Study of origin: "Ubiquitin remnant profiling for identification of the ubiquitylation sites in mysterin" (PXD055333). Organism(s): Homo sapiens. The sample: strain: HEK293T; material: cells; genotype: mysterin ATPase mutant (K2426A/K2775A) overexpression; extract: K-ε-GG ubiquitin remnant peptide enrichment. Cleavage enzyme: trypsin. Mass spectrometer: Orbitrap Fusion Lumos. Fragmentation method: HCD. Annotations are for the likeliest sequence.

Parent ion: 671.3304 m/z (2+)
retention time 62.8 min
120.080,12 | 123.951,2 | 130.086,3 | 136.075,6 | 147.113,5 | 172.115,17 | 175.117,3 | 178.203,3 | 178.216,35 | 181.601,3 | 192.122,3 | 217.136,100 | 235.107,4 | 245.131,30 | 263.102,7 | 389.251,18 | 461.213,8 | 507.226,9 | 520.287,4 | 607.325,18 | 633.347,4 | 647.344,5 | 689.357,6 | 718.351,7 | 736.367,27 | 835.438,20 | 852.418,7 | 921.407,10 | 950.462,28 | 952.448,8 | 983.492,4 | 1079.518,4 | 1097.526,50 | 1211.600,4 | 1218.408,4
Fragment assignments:
147.113 → y1
389.251 → y2
520.287 → y3
607.325 → y4
736.367 → y5
835.438 → y6
950.462 → y7
1097.526 → y8
245.131 → b2
507.226 → b4
130.086 → y1-NH3
718.351 → y5-H2O
1079.518 → y8-H2O
217.136 → a2
235.107 → int FD-CO
263.102 → int FD
120.080 → immonium F
Top candidate: MIFDVESMK[+114.0429]K (near certain)
Mods: a diglycine remnant of ubiquitin on K9 | Mass error: -0.4 ppm | Share of listed intensity explained: 73% | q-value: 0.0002 | Protein match: Poly [ADP-ribose] polymerase 1 (PARP1, P09874) | Organism: Homo sapiens | Precursor neutral mass: 1340.646 Da